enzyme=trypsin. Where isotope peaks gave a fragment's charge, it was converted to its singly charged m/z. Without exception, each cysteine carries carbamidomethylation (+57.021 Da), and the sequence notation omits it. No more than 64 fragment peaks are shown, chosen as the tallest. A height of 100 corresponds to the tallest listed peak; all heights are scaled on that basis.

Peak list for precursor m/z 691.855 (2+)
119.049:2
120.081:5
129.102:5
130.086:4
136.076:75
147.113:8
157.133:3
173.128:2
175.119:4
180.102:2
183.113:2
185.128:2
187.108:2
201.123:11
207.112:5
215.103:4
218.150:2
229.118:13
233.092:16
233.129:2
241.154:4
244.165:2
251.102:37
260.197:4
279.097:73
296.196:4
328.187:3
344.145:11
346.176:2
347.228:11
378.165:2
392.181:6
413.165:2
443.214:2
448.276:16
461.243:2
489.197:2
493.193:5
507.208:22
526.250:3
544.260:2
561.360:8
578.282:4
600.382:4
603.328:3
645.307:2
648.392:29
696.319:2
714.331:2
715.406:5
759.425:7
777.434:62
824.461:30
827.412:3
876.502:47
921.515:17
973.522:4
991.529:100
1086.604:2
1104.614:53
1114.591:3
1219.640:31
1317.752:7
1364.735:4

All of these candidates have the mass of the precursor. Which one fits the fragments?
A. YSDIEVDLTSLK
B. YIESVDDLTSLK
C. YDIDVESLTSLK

Option: C; peptide: YDIDVESLTSLK. Series b and y, matched ions: 7 for A, 6 for B and 14 for C.

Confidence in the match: 0.99
What each peak is: 991.529 y9, 136.076 imm Y, 279.097 b2, 777.434 y7, 1104.614 y10, 876.502 y8, 251.102 a2, 1219.640 y11, 648.392 y6, 507.208 b4, 448.276 y4, 229.118 internal DI, 347.228 y3, 201.123 internal SL, 344.145 internal DID, 147.113 y1, 561.360 y5, 759.425 y7-H2O, 392.181 b3, 129.102 y1-H2O, 973.522 y9-H2O, 130.086 y1-NH3, 260.197 y2, 215.103 internal DV, 328.187 internal IDV, 183.113 internal SL-H2O, 1086.604 y10-H2O, 173.128 internal SL-CO, 489.197 b4-H2O, 187.108 internal DV-CO, 443.214 internal DIDV